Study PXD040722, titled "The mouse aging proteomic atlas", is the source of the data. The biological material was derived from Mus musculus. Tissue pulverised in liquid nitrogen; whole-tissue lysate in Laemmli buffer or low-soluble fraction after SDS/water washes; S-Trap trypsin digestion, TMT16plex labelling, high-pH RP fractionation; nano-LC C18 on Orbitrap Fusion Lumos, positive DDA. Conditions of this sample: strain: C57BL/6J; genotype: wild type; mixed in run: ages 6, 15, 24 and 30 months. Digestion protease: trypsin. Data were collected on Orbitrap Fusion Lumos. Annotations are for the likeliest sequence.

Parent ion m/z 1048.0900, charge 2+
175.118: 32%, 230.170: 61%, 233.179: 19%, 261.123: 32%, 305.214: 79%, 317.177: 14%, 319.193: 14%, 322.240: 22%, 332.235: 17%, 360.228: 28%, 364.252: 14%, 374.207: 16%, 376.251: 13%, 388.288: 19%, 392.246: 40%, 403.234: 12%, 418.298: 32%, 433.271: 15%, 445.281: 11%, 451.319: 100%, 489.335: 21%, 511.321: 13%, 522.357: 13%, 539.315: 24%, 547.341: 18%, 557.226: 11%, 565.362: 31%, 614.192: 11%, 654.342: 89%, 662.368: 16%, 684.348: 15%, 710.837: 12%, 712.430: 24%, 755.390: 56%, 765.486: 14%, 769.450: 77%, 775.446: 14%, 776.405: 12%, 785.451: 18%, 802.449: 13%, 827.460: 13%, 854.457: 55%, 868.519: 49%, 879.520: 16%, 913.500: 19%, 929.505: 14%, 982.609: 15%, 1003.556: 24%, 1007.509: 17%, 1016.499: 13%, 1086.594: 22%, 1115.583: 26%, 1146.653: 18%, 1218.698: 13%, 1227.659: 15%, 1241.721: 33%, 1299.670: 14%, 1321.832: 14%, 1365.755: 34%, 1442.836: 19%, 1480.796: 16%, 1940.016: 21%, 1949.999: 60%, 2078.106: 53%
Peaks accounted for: 451.32 (y_1 +K(tmtpro)), 565.36 (y_2 +N), 712.43 (y_3 +F), 769.45 (y_4 +G), 868.52 (y_5 +V), 1241.72 (y_8 +PYI), 392.25 (b_1 +(tmtpro)-S), 539.32 (b_2 +F), 654.34 (b_3 +N(deam)), 755.39 (b_4 +T), 854.46 (b_5 +V), 1227.66 (b_8 +PYI), 364.25 (a_1), 511.32 (a_2), 374.21 (internal PYI), 305.21 (tag ion)
Candidate: (tmtpro)-SFN(deam)TVPYIVGFNK(tmtpro)
Confidence: 0.99
Molecular formula: C87[13C]14H153N17[15N]4O26; Precursor mass error: +0.4 ppm; Matched intensity: 42%; Backbone bonds with an ion: 10 of 12; Organism: Mus musculus; Precursor neutral mass: 2094.165 Da; Order not shown by the fragments: P6-I8